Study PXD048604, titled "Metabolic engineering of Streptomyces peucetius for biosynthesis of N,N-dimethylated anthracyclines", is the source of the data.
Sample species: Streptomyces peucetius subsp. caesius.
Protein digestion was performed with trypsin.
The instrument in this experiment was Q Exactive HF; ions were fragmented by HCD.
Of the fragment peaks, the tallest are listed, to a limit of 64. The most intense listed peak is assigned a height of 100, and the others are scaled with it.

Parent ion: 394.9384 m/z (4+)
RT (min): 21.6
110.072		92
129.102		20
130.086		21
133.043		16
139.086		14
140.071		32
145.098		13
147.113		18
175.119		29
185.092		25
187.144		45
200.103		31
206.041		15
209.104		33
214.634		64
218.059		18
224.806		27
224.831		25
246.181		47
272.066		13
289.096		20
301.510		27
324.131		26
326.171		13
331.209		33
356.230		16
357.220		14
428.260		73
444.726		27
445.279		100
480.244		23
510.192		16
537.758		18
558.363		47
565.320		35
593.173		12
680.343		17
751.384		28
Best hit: C(cam)GATLDAHADHPGVR
P(correct): 99%
Modifications: carbamidomethylation on C1; Molecular formula: C64H101N23O22S; Calculated mass: 1575.7212 Da; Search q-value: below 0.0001; Taxon: Streptomyces peucetius; Neutral mass: 1575.724 Da
Annotation:
110.072  immonium H
133.043  a1
175.119  y1
209.104  int AH
214.634  y4 2+
218.059  b2
289.096  b3
324.131  int DAH
331.209  y3
428.260  y4
444.726  y8 2+
480.244  y9 2+
537.758  y10 2+
565.320  y5
680.343  y6
751.384  y7